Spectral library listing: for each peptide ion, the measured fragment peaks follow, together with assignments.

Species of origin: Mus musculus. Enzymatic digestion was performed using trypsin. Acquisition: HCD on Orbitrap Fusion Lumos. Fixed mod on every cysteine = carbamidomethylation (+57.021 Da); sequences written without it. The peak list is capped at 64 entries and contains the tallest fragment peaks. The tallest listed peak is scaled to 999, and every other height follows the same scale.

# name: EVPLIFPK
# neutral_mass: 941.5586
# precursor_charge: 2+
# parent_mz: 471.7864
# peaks
120.08 ... 83 (Imm-F)
120.09 ... 19
129.10 ... 154 (y1-H2O)
130.09 ... 47 (y1-NH3)
136.08 ... 47
138.09 ... 21
147.11 ... 134 (y1)
156.10 ... 57
170.06 ... 19
173.13 ... 68
173.50 ... 185
175.12 ... 36
178.05 ... 21
183.11 ... 418
183.15 ... 436 (internal PL-CO)
185.08 ... 32
201.12 ... 999 (a2)
201.15 ... 25
211.11 ... 85 (b2-H2O)
211.14 ... 423 (internal PL)
217.13 ... 42 (internal FP-CO)
226.15 ... 105 (y2-H2O)
227.18 ... 21 (internal LI)
229.12 ... 110 (b2)
233.16 ... 23 (internal IF-CO)
241.08 ... 33
244.17 ... 700 (y2)
245.13 ... 34 (internal FP)
261.16 ... 20 (internal IF)
262.02 ... 22
263.00 ... 21
267.11 ... 18
294.15 ... 19
296.23 ... 28
308.16 ... 102 (b3-H2O)
320.06 ... 56
324.23 ... 366 (internal PLI)
352.12 ... 19
357.73 ... 847 (y6(2+))
373.23 ... 26 (y3-H2O)
375.24 ... 44
380.19 ... 39
391.23 ... 421 (y3)
391.29 ... 23
393.25 ... 23
421.24 ... 32 (b4-H2O)
443.30 ... 148
490.26 ... 22
504.32 ... 372 (y4)
540.36 ... 20
557.33 ... 30
568.35 ... 18 (internal PLIFP)
578.82 ... 44
617.40 ... 336 (y5)
633.36 ... 24
634.35 ... 25
642.86 ... 27
653.33 ... 42
661.37 ... 33
714.46 ... 584 (y6)
732.44 ... 27
764.42 ... 22
814.44 ... 21
889.01 ... 18
ID confidence: 99%

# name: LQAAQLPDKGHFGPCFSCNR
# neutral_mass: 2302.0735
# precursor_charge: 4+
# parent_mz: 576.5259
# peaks
120.08 ... 83 (Imm-F)
129.10 ... 35
131.12 ... 271
143.08 ... 70 (internal AA)
173.49 ... 77
173.51 ... 46
197.13 ... 43
200.10 ... 173 (internal QA)
208.10 ... 72
214.15 ... 70 (a2)
225.12 ... 123 (b2-NH3)
226.12 ... 36
242.15 ... 231 (b2)
254.11 ... 40
271.14 ... 335 (internal QAA)
313.19 ... 59 (b3)
341.18 ... 59 (internal PDK)
381.19 ... 41
382.17 ... 149
384.22 ... 53 (b4)
445.75 ... 54
449.19 ... 50 (y3)
459.74 ... 42
470.69 ... 179 (y7(2+))
495.26 ... 44 (b5-NH3)
499.20 ... 46 (y8(2+))
507.27 ... 61
512.29 ... 38 (b5)
535.26 ... 71 (internal PDKGH)
536.23 ... 161 (y4)
544.00 ... 66
544.25 ... 34
560.25 ... 70 (y14(3+))
572.74 ... 57 (y9(2+))
597.94 ... 49 (y15(3+))
617.31 ... 42
634.95 ... 83
641.27 ... 34
664.32 ... 36
669.78 ... 54 (y11(2+))
682.33 ... 106 (internal PDKGHF)
683.30 ... 205 (y5)
687.99 ... 164 (y18(3+))
724.67 ... 71
725.00 ... 188
725.33 ... 285
733.83 ... 202 (y12(2+))
739.35 ... 90
791.34 ... 97 (y13(2+))
830.86 ... 42 (y14-H2O(2+))
831.36 ... 118 (y14-NH3(2+))
839.87 ... 999 (y14(2+))
842.44 ... 39
843.32 ... 97 (y6)
887.90 ... 36 (y15-NH3(2+))
890.49 ... 39
896.41 ... 222 (y15(2+))
940.38 ... 178 (y7)
951.93 ... 77 (y16-NH3(2+))
995.95 ... 64 (y17(2+))
996.45 ... 94 (y17(2+) iso1)
997.40 ... 313 (y8)
1144.47 ... 139 (y9)
1338.55 ... 38 (y11)
ID confidence: 99%

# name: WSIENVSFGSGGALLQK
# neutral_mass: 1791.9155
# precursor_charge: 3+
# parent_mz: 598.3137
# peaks
120.08 ... 999 (Imm-F)
129.10 ... 105 (y1-H2O)
130.06 ... 92
130.09 ... 75 (y1-NH3)
145.06 ... 74 (internal GS)
147.11 ... 175 (y1)
159.09 ... 257 (Imm-W)
170.06 ... 61
173.13 ... 72
173.48 ... 127
173.50 ... 309
178.05 ... 75
184.07 ... 58
185.16 ... 69
186.12 ... 68
205.10 ... 84 (internal FG)
207.11 ... 168
210.02 ... 96
211.01 ... 65
242.15 ... 95 (internal LQ)
244.09 ... 76 (internal EN)
256.11 ... 92 (b2-H2O)
257.09 ... 69
257.16 ... 105 (y2-H2O)
258.14 ... 113 (y2-NH3)
274.12 ... 115 (b2)
275.17 ... 161 (y2)
291.04 ... 113
292.13 ... 61 (internal SFG)
299.17 ... 61 (internal GGAL)
320.13 ... 60
331.08 ... 396
357.18 ... 68 (internal IEN)
369.19 ... 95 (b3-H2O)
388.26 ... 192 (y3)
391.18 ... 96
399.69 ... 125
406.73 ... 85 (y9-H2O(2+))
444.21 ... 65
501.34 ... 150 (y4)
516.24 ... 60 (b4)
565.29 ... 88
572.38 ... 120 (y5)
585.27 ... 100
595.26 ... 58
612.28 ... 66 (b5-H2O)
613.27 ... 99 (b5-NH3)
629.40 ... 225 (y6)
630.29 ... 186 (b5)
686.42 ... 503 (y7)
712.34 ... 151 (b6-NH3)
729.36 ... 135 (b6)
736.38 ... 58
764.38 ... 123
773.45 ... 309 (y8)
781.36 ... 122
798.38 ... 236 (b7-H2O)
812.47 ... 150 (y9-H2O)
816.38 ... 62 (b7)
830.47 ... 695 (y9)
933.41 ... 122
959.53 ... 59 (y10-H2O)
977.54 ... 215 (y10)
1064.58 ... 92 (y11)
ID confidence: 99%

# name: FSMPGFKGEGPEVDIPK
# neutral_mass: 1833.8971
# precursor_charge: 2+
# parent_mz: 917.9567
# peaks
120.08 ... 52 (Imm-F)
129.10 ... 172 (y1-H2O)
133.04 ... 73
136.08 ... 166
147.11 ... 130 (y1)
173.48 ... 183
173.50 ... 260
178.05 ... 55
185.09 ... 61
201.12 ... 54
210.03 ... 100
215.08 ... 51
223.16 ... 90
226.15 ... 153 (y2-H2O)
231.10 ... 62
235.11 ... 109 (b2)
244.17 ... 999 (y2)
251.15 ... 51
302.15 ... 62 (internal PGF)
343.14 ... 96
344.13 ... 62
348.14 ... 75 (b3-H2O)
357.25 ... 160 (y3)
402.27 ... 72
430.24 ... 131 (internal PGFK)
490.20 ... 100
501.34 ... 75
508.28 ... 125
508.78 ... 137
515.21 ... 60
557.27 ... 129
685.31 ... 58
718.28 ... 53
735.39 ... 591 (y14(2+))
739.84 ... 73 (b14(2+))
756.35 ... 55
760.42 ... 103
783.34 ... 55
800.91 ... 137 (y15(2+))
831.46 ... 70
832.45 ... 112
850.33 ... 64
854.47 ... 78 (y8)
899.42 ... 54
909.45 ... 65 (precursor-NH3(2+))
925.47 ... 76
981.45 ... 87 (b9)
998.50 ... 58
1015.54 ... 401
1016.54 ... 451
1040.53 ... 189 (y10)
1080.39 ... 56
1081.41 ... 63
1113.52 ... 213
1129.55 ... 66
1161.60 ... 100
1168.62 ... 78 (y11)
1226.60 ... 170
1251.07 ... 55
1469.76 ... 92 (y14)
1478.65 ... 102 (b14)
1479.67 ... 117
1591.74 ... 119 (b15)
1592.75 ... 134 (b15 iso1)
ID confidence: 99%

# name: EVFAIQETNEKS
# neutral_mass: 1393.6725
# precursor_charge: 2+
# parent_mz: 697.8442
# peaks
120.08 ... 548 (Imm-F)
129.10 ... 303
158.10 ... 112
159.09 ... 77
173.49 ... 248
175.12 ... 116
178.05 ... 257
183.11 ... 125
201.12 ... 539 (a2)
203.12 ... 544
207.11 ... 76
210.02 ... 201
211.11 ... 96 (b2-H2O)
218.15 ... 77
219.11 ... 155
221.13 ... 397
229.12 ... 344 (b2)
231.12 ... 189
234.14 ... 90 (y2)
242.15 ... 68
249.12 ... 173
260.04 ... 73
272.12 ... 107
276.13 ... 86
331.08 ... 68
346.14 ... 108
358.18 ... 400 (b3-H2O)
376.19 ... 122 (b3)
378.18 ... 218
403.16 ... 181
429.21 ... 225 (b4-H2O)
430.04 ... 83
447.22 ... 150 (b4)
474.24 ... 131
475.23 ... 98
477.24 ... 143
564.27 ... 67
573.28 ... 74
578.28 ... 196 (y5)
585.21 ... 90
604.27 ... 70
626.34 ... 102
675.31 ... 115
689.32 ... 109
707.32 ... 207 (y6)
738.33 ... 386
786.37 ... 166
787.37 ... 207
817.38 ... 67 (y7-H2O)
818.36 ... 288 (y7-NH3)
833.41 ... 106
835.38 ... 405 (y7)
894.42 ... 999
948.47 ... 411 (y8)
972.45 ... 131
973.45 ... 289
993.48 ... 81
1019.50 ... 255 (y9)
1043.49 ... 77
1044.49 ... 183
1050.51 ... 241
1145.54 ... 240
1165.53 ... 477
1166.57 ... 233 (y10)
ID confidence: 99%